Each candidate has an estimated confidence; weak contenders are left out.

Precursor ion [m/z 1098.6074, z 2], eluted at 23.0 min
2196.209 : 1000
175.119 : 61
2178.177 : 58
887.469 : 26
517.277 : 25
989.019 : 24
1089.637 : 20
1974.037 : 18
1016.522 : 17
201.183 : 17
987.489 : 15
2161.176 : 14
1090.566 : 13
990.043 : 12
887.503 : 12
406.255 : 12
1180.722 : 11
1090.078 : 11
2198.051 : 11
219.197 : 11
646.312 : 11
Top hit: [iTRAQ8plex]-TNEK[iTRAQ8plex]VELQELNDR (fairly high)
Precursor error: -0.2 ppm; Explained intensity: 83%; Bond coverage: 6 of 12; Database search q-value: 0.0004; Neutral mass: 2195.200 Da; Residues the ladder does not order: N2-V5, L7-Q8, L10-D12
Fragment annotation:
2196.209 : 1000 precursor
175.119 : 61 y1
2178.177 : 58 ?
887.469 : 26 y7
517.277 : 25 y4
989.019 : 24 ?
1089.637 : 20 ?
1974.037 : 18 ?
1016.522 : 17 ?
201.183 : 17 ?
987.489 : 15 ?
2161.176 : 14 ?
1090.566 : 13 ?
990.043 : 12 ?
887.503 : 12 ?
406.255 : 12 b1
1180.722 : 11 b5
1090.078 : 11 precursor-NH3²⁺
2198.051 : 11 ?
219.197 : 11 ?
646.312 : 11 y5

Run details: Organism of origin: Felis catus. The sample: time: 7 days post-infection. Cleavage enzyme: trypsin. These spectra were measured on TripleTOF 5600.